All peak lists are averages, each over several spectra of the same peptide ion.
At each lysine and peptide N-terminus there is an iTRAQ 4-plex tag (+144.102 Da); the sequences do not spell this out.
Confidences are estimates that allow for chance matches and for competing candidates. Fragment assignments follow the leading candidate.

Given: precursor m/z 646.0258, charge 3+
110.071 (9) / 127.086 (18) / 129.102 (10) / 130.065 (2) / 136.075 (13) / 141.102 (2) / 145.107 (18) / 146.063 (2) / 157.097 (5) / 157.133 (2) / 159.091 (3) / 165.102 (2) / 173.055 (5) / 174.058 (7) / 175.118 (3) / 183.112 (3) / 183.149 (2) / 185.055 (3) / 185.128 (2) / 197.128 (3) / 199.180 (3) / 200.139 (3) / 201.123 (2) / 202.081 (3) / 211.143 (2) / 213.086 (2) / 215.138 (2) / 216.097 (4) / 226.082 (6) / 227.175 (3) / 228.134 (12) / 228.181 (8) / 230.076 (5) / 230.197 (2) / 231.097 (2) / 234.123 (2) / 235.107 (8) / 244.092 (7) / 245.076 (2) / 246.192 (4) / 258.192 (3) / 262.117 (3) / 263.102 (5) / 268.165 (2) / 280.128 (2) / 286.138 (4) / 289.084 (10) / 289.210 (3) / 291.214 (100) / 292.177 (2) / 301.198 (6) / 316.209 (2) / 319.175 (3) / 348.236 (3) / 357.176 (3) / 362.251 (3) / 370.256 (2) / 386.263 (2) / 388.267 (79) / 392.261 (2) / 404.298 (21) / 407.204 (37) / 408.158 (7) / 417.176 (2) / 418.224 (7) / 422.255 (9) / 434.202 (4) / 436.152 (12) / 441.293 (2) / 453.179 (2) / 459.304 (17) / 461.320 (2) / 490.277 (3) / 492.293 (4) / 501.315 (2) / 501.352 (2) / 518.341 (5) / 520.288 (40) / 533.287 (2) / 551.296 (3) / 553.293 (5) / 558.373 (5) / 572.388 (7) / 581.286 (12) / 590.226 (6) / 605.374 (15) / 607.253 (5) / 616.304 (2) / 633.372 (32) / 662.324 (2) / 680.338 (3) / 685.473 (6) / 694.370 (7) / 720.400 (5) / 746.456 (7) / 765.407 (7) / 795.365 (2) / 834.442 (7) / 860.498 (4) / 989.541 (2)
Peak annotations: y1 = 291.214, y2 = 404.298, y3 = 518.341, y4 = 605.374, y5 = 720.400, y6 = 834.442, b1 = 292.177, b2 = 407.204, b3 = 520.288, b4 = 633.372, b5 = 746.456, b6 = 860.498, b7 = 989.541, y3-NH3 = 501.315, a3 = 492.293, internal INE = 357.176, tag ion = 145.107
Match: FDILINELNDSNIK [firm, 99%]
Mods: only the fixed ones
Explained intensity: 40%
Bond coverage: 13 of 13
Order not shown by the fragments: none

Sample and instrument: Organism: Plasmodium falciparum. Spectra were acquired by HCD fragmentation.